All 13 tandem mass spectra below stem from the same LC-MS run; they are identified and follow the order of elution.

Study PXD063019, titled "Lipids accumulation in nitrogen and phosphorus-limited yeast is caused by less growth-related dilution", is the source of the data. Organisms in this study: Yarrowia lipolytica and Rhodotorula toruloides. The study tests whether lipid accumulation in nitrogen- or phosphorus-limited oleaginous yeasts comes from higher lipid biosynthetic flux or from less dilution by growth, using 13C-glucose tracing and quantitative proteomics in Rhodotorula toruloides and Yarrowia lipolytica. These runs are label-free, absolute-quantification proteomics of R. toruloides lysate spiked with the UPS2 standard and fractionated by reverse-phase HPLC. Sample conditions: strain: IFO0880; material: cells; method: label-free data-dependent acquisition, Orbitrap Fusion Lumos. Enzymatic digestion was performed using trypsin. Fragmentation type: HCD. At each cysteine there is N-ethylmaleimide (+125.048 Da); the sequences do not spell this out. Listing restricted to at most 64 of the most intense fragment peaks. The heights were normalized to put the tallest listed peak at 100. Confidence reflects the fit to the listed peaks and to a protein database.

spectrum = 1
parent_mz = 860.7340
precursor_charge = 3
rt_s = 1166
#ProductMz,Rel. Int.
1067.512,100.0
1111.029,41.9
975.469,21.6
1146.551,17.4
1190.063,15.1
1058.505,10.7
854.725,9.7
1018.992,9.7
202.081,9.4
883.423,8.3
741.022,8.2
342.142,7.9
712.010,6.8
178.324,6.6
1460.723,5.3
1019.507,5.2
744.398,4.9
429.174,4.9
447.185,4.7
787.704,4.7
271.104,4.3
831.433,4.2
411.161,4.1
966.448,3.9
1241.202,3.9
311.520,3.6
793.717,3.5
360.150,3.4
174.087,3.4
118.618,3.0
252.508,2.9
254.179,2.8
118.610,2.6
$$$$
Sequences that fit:
1. NSSASPSPSPAHSPAADSTSPTNERK (prob. 90%)
Mods: none | Theoretical neutral mass: 2579.1848 Da | Bonds covered: 11 of 25
Annotated peaks: 744.398 -> y6 | 831.433 -> y7 | 1019.507 -> y9 | 1460.723 -> y14 | 883.423 -> y17²⁺ | 975.469 -> y19²⁺ | 1018.992 -> y20²⁺ | 1067.512 -> y21²⁺ | 1111.029 -> y22²⁺ | 1146.551 -> y23²⁺ | 1190.063 -> y24²⁺ | 202.081 -> b2 | 360.150 -> b4 | 447.185 -> b5 | 966.448 -> y19-H2O²⁺ | 1058.505 -> y21-H2O²⁺ | 271.104 -> b3-H2O | 342.142 -> b4-H2O | 429.174 -> b5-H2O | 174.087 -> a2 | 854.725 -> precursor-H2O³⁺

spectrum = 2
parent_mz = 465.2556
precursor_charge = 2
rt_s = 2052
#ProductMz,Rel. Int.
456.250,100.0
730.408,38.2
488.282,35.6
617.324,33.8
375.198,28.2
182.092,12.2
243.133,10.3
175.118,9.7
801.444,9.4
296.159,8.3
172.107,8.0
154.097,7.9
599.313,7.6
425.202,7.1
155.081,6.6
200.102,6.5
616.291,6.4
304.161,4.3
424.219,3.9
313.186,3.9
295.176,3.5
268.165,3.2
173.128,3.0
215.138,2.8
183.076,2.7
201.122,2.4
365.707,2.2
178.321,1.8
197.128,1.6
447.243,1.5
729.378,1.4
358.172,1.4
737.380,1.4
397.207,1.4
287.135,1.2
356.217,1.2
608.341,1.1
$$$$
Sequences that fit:
1. QALEIAER (prob. 99%)
Mods: none | Theoretical neutral mass: 928.4978 Da | Bonds covered: 7 of 7
Annotated peaks: 175.118 -> y1 | 304.161 -> y2 | 375.198 -> y3 | 488.282 -> y4 | 617.324 -> y5 | 730.408 -> y6 | 365.707 -> y6²⁺ | 801.444 -> y7 | 200.102 -> b2 | 313.186 -> b3 | 287.135 -> y2-NH3 | 358.172 -> y3-NH3 | 599.313 -> y5-H2O | 182.092 -> b2-H2O | 183.076 -> b2-NH3 | 295.176 -> b3-H2O | 296.159 -> b3-NH3 | 424.219 -> b4-H2O | 425.202 -> b4-NH3 | 608.341 -> b6-H2O | 737.380 -> b7-H2O | 172.107 -> a2 | 456.250 -> precursor-H2O²⁺ | 215.138 -> int. LE-CO | 243.133 -> int. LE | 356.217 -> int. LEI

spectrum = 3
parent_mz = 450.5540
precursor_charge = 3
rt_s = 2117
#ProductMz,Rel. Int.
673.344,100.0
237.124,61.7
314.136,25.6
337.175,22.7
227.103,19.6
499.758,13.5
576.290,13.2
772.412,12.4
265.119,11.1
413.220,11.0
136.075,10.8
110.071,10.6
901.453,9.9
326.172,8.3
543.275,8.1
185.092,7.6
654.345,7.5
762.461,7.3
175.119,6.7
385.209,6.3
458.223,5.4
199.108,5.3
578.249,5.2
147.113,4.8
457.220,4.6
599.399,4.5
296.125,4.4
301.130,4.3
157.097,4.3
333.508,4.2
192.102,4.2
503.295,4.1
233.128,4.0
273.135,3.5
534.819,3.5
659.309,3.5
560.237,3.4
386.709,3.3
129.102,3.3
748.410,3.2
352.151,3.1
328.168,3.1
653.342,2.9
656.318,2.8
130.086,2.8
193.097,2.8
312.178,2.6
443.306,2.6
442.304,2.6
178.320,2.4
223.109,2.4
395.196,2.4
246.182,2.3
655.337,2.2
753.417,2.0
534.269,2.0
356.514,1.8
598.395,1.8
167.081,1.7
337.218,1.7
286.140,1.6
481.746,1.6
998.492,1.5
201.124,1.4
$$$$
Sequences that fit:
1. TYSPEVPYTHR (prob. 99%)
Mods: none | Theoretical neutral mass: 1348.6412 Da | Bonds covered: 8 of 10
Annotated peaks: 175.119 -> y1 | 312.178 -> y2 | 576.290 -> y4 | 673.344 -> y5 | 337.175 -> y5²⁺ | 772.412 -> y6 | 386.709 -> y6²⁺ | 901.453 -> y7 | 499.758 -> y8²⁺ | 333.508 -> y8³⁺ | 543.275 -> y9²⁺ | 265.119 -> b2 | 352.151 -> b3 | 578.249 -> b5 | 655.337 -> y5-H2O | 656.318 -> y5-NH3 | 328.168 -> y5-H2O²⁺ | 534.269 -> y9-H2O²⁺ | 560.237 -> b5-H2O | 659.309 -> b6-H2O | 237.124 -> a2 | 157.097 -> int. SP-CO | 167.081 -> int. SP-H2O | 185.092 -> int. SP | 199.108 -> int. PE-CO | 227.103 -> int. PE | 296.125 -> int. SPE-H2O | 314.136 -> int. SPE | 326.172 -> int. PEV | 110.071 -> imm H | 136.075 -> imm Y

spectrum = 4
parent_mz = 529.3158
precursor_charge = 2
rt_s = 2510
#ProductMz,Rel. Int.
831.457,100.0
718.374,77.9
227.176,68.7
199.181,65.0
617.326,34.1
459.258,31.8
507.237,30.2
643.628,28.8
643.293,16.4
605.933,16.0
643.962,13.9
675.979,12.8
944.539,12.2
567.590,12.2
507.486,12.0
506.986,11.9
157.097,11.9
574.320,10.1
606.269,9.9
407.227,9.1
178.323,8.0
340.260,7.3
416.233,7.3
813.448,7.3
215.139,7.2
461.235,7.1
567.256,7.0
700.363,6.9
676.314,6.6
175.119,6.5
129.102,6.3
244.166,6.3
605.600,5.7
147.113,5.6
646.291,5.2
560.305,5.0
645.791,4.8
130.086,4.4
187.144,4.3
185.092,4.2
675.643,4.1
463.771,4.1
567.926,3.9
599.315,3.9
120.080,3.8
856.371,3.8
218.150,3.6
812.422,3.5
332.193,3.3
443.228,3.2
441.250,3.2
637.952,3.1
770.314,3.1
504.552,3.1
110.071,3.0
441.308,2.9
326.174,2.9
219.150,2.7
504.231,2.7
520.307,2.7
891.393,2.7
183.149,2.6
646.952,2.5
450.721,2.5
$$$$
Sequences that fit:
1. IILTPASGSAK (prob. 99%)
Mods: none | Theoretical neutral mass: 1056.6179 Da | Bonds covered: 6 of 10 | Species: Rhodotorula toruloides
Annotated peaks: 147.113 -> y1 | 218.150 -> y2 | 617.326 -> y7 | 718.374 -> y8 | 831.457 -> y9 | 416.233 -> y9²⁺ | 944.539 -> y10 | 227.176 -> b2 | 340.260 -> b3 | 441.308 -> b4 | 129.102 -> y1-H2O | 130.086 -> y1-NH3 | 599.315 -> y7-H2O | 700.363 -> y8-H2O | 813.448 -> y9-H2O | 407.227 -> y9-H2O²⁺ | 463.771 -> y10-H2O²⁺ | 199.181 -> a2 | 520.307 -> precursor-H2O²⁺ | 187.144 -> int. LT-CO | 215.139 -> int. LT

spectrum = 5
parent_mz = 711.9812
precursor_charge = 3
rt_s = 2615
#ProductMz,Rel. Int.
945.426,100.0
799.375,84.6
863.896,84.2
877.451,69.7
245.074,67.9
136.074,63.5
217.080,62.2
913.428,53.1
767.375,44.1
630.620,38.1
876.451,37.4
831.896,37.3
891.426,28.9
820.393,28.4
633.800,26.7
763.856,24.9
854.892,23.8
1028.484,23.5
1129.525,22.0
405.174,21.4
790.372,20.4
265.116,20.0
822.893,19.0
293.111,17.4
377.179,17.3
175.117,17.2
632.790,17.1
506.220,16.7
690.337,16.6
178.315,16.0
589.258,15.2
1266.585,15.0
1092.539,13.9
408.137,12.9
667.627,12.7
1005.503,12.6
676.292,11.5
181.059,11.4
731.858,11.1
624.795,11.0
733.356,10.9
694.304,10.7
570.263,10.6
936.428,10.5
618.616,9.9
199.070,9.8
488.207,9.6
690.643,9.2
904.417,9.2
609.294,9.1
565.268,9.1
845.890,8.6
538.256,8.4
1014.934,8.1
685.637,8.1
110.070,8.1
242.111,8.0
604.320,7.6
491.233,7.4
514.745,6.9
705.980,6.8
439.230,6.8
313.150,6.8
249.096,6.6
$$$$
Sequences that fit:
1. DEYEAM[Oxidation]IHTHASELNAMR (prob. 99%)
Mods: oxidation on M6 | Theoretical neutral mass: 2132.9255 Da | Bonds covered: 14 of 17
Annotated peaks: 175.117 -> y1 | 491.233 -> y4 | 604.320 -> y5 | 733.356 -> y6 | 820.393 -> y7 | 891.426 -> y8 | 1028.484 -> y9 | 514.745 -> y9²⁺ | 1129.525 -> y10 | 565.268 -> y10²⁺ | 1266.585 -> y11 | 633.800 -> y11²⁺ | 690.337 -> y12²⁺ | 763.856 -> y13²⁺ | 799.375 -> y14²⁺ | 863.896 -> y15²⁺ | 945.426 -> y16²⁺ | 630.620 -> y16³⁺ | 245.074 -> b2 | 408.137 -> b3 | 624.795 -> y11-H2O²⁺ | 731.858 -> y13-CH4SO²⁺ | 767.375 -> y14-CH4SO²⁺ | 790.372 -> y14-H2O²⁺ | 831.896 -> y15-CH4SO²⁺ | 854.892 -> y15-H2O²⁺ | 913.428 -> y16-CH4SO²⁺ | 936.428 -> y16-H2O²⁺ | 217.080 -> a2 | 690.643 -> precursor-CH4SO³⁺ | 265.116 -> int. EY-CO | 293.111 -> int. EY | 110.070 -> imm H | 136.074 -> imm Y

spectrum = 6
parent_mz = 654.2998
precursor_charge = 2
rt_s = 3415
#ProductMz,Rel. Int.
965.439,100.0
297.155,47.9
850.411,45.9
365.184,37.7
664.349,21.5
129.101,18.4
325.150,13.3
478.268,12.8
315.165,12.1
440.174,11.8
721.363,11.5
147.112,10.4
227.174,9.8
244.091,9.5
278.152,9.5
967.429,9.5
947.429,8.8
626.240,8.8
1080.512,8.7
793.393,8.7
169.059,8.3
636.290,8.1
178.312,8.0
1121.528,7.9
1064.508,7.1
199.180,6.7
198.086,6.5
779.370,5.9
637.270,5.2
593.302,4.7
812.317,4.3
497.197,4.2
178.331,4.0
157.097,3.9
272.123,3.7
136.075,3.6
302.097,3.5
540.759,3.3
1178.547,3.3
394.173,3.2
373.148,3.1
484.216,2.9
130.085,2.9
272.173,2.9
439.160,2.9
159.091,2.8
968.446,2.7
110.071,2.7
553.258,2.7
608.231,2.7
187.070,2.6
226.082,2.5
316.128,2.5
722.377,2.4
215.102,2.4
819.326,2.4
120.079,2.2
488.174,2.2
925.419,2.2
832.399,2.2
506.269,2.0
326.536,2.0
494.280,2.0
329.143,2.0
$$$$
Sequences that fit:
1. EGGVDGEWISMK (prob. 99%)
Mods: none | Theoretical neutral mass: 1306.5864 Da | Bonds covered: 11 of 11
Annotated peaks: 147.112 -> y1 | 278.152 -> y2 | 365.184 -> y3 | 478.268 -> y4 | 664.349 -> y5 | 793.393 -> y6 | 850.411 -> y7 | 965.439 -> y8 | 1064.508 -> y9 | 1121.528 -> y10 | 1178.547 -> y11 | 187.070 -> b2 | 244.091 -> b3 | 129.101 -> y1-H2O | 130.085 -> y1-NH3 | 832.399 -> y7-H2O | 947.429 -> y8-H2O | 169.059 -> b2-H2O | 226.082 -> b3-H2O | 325.150 -> b4-H2O | 440.174 -> b5-H2O | 497.197 -> b6-H2O | 626.240 -> b7-H2O | 812.317 -> b8-H2O | 157.097 -> int. GV | 215.102 -> int. VD | 272.123 -> int. GVD | 302.097 -> int. DGE | 316.128 -> int. EW | 329.143 -> int. GGVD | 373.148 -> int. GEW | 488.174 -> int. DGEW | 159.091 -> imm W

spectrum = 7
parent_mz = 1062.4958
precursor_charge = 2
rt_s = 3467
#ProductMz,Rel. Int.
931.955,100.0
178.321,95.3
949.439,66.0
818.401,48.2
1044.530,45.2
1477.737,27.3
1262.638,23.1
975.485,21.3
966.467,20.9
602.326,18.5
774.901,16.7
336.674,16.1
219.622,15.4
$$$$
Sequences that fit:
1. SSSPSGGSSQSLLMSEANLER (prob. 90%)
Mods: none | Theoretical neutral mass: 2122.9801 Da | Bonds covered: 6 of 20 | Species: Rhodotorula toruloides
Annotated peaks: 602.326 -> y5 | 818.401 -> y7 | 949.439 -> y8 | 1262.638 -> y11 | 1477.737 -> y13 | 931.955 -> y18²⁺ | 1044.530 -> y9-H2O | 966.467 -> y19-H2O²⁺

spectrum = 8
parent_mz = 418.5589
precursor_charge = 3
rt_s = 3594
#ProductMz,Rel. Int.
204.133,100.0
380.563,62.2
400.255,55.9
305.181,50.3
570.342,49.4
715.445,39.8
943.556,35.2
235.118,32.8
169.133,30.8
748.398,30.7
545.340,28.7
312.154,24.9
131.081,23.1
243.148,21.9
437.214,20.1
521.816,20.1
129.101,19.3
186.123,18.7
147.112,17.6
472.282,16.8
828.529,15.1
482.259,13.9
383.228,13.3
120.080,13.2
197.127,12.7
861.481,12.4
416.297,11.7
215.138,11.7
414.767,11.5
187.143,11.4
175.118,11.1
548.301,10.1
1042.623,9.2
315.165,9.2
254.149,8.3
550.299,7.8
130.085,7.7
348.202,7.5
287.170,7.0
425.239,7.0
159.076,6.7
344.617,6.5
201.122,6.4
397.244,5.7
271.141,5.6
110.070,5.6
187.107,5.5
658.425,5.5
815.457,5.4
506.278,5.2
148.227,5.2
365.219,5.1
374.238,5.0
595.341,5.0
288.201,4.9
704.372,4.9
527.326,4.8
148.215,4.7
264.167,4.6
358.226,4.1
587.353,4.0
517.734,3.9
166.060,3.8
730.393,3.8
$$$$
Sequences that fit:
1. SAPHLPTLFDR (prob. 99%)
Mods: none | Theoretical neutral mass: 1252.6564 Da | Bonds covered: 6 of 10
Annotated peaks: 175.118 -> y1 | 437.214 -> y3 | 550.299 -> y4 | 748.398 -> y6 | 861.481 -> y7 | 548.301 -> y9²⁺ | 159.076 -> b2 | 704.372 -> b7 | 730.393 -> y6-H2O | 131.081 -> a2 | 110.070 -> imm H | 120.080 -> imm F

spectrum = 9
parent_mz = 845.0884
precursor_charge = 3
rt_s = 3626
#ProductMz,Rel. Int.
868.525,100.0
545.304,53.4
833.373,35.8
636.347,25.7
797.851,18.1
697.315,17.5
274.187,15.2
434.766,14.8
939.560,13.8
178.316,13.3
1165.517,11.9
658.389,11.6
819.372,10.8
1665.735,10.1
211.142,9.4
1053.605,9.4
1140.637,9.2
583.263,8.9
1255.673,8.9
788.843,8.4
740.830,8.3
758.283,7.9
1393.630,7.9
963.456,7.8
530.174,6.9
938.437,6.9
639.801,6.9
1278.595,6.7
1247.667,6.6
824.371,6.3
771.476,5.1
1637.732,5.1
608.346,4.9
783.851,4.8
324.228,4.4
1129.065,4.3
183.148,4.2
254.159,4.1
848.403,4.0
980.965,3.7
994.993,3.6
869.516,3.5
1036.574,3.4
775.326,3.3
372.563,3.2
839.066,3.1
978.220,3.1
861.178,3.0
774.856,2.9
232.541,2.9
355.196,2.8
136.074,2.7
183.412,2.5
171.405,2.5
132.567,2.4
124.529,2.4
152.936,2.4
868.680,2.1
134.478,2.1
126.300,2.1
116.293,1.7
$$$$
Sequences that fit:
1. PRPEGVPDDSDLDSNAPLLPTTAR (prob. 99%)
Mods: none | Theoretical neutral mass: 2532.2456 Da | Bonds covered: 12 of 23
Annotated peaks: 545.304 -> y5 | 658.389 -> y6 | 771.476 -> y7 | 868.525 -> y8 | 434.766 -> y8²⁺ | 939.560 -> y9 | 1053.605 -> y10 | 1140.637 -> y11 | 1255.673 -> y12 | 254.159 -> b2 | 636.347 -> b6 | 963.456 -> b9 | 1165.517 -> b11 | 583.263 -> b11²⁺ | 1278.595 -> b12 | 639.801 -> b12²⁺ | 1393.630 -> b13 | 697.315 -> b13²⁺ | 740.830 -> b14²⁺ | 797.851 -> b15²⁺ | 1665.735 -> b16 | 833.373 -> b16²⁺ | 938.437 -> b18²⁺ | 1036.574 -> y10-NH3 | 788.843 -> b15-H2O²⁺ | 824.371 -> b16-H2O²⁺ | 1637.732 -> a16 | 183.148 -> int. PL-CO | 211.142 -> int. PL | 324.228 -> int. PLL | 530.174 -> int. PDDSD

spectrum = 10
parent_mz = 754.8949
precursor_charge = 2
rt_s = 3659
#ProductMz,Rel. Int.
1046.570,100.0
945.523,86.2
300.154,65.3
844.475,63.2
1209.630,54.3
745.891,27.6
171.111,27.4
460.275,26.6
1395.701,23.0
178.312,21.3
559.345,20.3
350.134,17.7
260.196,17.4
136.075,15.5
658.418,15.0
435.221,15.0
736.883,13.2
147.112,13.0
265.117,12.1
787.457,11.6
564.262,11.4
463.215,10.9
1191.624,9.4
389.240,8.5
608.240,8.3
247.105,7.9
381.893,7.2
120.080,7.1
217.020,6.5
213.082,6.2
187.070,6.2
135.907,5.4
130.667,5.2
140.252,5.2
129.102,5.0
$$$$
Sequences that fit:
1. LGEYTTGEVVAELK (prob. 99%)
Mods: none | Theoretical neutral mass: 1507.7770 Da | Bonds covered: 13 of 13 | Species: Rhodotorula toruloides
Annotated peaks: 147.112 -> y1 | 260.196 -> y2 | 389.240 -> y3 | 460.275 -> y4 | 559.345 -> y5 | 658.418 -> y6 | 787.457 -> y7 | 844.475 -> y8 | 945.523 -> y9 | 1046.570 -> y10 | 1209.630 -> y11 | 1395.701 -> y13 | 171.111 -> b2 | 300.154 -> b3 | 463.215 -> b4 | 564.262 -> b5 | 129.102 -> y1-H2O | 1191.624 -> y11-H2O | 435.221 -> a4 | 745.891 -> precursor-H2O²⁺ | 187.070 -> int. GE | 247.105 -> int. YT-H2O | 265.117 -> int. YT | 350.134 -> int. GEY | 136.075 -> imm Y

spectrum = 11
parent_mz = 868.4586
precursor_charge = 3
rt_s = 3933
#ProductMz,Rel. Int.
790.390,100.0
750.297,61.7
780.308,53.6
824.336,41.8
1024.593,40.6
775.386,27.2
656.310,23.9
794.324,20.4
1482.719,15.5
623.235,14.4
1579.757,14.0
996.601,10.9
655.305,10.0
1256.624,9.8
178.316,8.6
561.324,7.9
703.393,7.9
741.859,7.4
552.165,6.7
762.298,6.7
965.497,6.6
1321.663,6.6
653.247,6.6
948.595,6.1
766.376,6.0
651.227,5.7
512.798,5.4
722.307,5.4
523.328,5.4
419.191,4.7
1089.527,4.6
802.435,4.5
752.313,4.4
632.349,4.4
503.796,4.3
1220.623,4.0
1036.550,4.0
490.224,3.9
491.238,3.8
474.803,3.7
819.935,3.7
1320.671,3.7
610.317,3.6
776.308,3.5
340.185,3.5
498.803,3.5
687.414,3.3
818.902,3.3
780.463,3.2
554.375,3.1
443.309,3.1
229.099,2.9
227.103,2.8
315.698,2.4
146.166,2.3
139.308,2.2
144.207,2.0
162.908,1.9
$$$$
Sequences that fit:
1. VRGIKPELMPPEGYAYDNVSVLR (prob. 90%)
Mods: none | Theoretical neutral mass: 2602.3577 Da | Bonds covered: 10 of 22
Annotated peaks: 687.414 -> y6 | 802.435 -> y7 | 965.497 -> y8 | 1036.550 -> y9 | 1256.624 -> y11 | 1482.719 -> y13 | 741.859 -> y13²⁺ | 1579.757 -> y14 | 790.390 -> y14²⁺ | 1089.527 -> y19²⁺ | 554.375 -> b5 | 780.463 -> b7 | 1024.593 -> b9 | 512.798 -> b9²⁺ | 561.324 -> b10²⁺ | 819.935 -> b15²⁺ | 503.796 -> b9-H2O²⁺ | 996.601 -> a9 | 340.185 -> int. PEL

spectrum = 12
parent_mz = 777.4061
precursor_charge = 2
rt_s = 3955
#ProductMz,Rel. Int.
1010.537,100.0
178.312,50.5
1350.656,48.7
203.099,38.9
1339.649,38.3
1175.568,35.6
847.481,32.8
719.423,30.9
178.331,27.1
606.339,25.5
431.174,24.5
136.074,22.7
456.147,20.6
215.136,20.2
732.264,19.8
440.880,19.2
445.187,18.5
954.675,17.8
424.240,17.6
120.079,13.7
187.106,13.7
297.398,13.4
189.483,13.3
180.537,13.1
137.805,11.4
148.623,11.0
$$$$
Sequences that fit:
1. LTDDVYQLSATLSK (prob. 90%)
Mods: none | Theoretical neutral mass: 1552.7985 Da | Bonds covered: 6 of 13
Annotated peaks: 606.339 -> y6 | 719.423 -> y7 | 847.481 -> y8 | 424.240 -> y8²⁺ | 1010.537 -> y9 | 1339.649 -> y12 | 215.136 -> b2 | 445.187 -> b4 | 431.174 -> int. TDDV | 136.074 -> imm Y

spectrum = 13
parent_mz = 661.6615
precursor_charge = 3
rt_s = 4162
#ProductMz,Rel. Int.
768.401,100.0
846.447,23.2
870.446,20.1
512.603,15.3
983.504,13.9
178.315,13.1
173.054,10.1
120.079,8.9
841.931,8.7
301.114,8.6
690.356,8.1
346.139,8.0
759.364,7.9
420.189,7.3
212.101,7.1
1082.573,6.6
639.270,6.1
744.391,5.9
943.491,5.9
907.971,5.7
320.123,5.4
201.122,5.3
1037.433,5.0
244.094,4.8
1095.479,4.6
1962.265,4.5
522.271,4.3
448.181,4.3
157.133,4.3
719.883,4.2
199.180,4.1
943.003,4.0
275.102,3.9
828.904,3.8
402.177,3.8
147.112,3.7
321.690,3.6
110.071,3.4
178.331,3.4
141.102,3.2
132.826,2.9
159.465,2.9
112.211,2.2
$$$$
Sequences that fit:
1. DGAGFPNIEVHPLNPYSR (prob. 99%)
Mods: none | Theoretical neutral mass: 1981.9646 Da | Bonds covered: 9 of 17 | Species: Rhodotorula toruloides
Annotated peaks: 522.271 -> y4 | 846.447 -> y7 | 983.504 -> y8 | 1082.573 -> y9 | 719.883 -> y12²⁺ | 768.401 -> y13²⁺ | 841.931 -> y14²⁺ | 870.446 -> y15²⁺ | 173.054 -> b2 | 244.094 -> b3 | 301.114 -> b4 | 448.181 -> b5 | 420.189 -> a5 | 212.101 -> int. PN | 690.356 -> int. PNIEVH | 110.071 -> imm H | 120.079 -> imm F